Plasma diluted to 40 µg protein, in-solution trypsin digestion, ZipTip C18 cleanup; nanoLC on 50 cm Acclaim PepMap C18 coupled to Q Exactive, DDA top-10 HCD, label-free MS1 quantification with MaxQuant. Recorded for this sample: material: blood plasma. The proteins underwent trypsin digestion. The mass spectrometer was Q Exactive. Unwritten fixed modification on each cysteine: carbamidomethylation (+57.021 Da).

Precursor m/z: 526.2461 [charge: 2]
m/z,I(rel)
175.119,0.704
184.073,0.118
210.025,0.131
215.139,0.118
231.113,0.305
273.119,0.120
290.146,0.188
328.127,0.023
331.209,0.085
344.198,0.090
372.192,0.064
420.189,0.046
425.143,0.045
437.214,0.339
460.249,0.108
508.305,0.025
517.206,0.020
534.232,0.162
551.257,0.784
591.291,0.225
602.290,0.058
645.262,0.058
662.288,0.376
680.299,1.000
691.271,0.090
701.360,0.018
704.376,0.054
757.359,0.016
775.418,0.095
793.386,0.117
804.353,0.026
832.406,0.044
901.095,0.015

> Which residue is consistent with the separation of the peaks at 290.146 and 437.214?
The separation is 147.068, consistent with phenylalanine (F) at residue mass 147.068.

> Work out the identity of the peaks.
y1 +R (175.119) | y2 +D (290.146) | y3 +F (437.214) | y4 +N (551.257) | y5 +E (680.299) | y6 +I (793.386) | b3 +[Gln->pyro-Glu]-QFI (372.192) | y2-NH3 (273.119) | y3-NH3 (420.189) | y4-NH3 (534.232) | y5-H2O (662.288) | a2 (231.113) | a3 (344.198)

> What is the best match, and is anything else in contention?
[Gln->pyro-Glu]-QFIENFDR
Confidence in the match: 99%

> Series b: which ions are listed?
b3.

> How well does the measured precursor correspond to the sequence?
The expected m/z is 526.2458, making the error +0.6 ppm.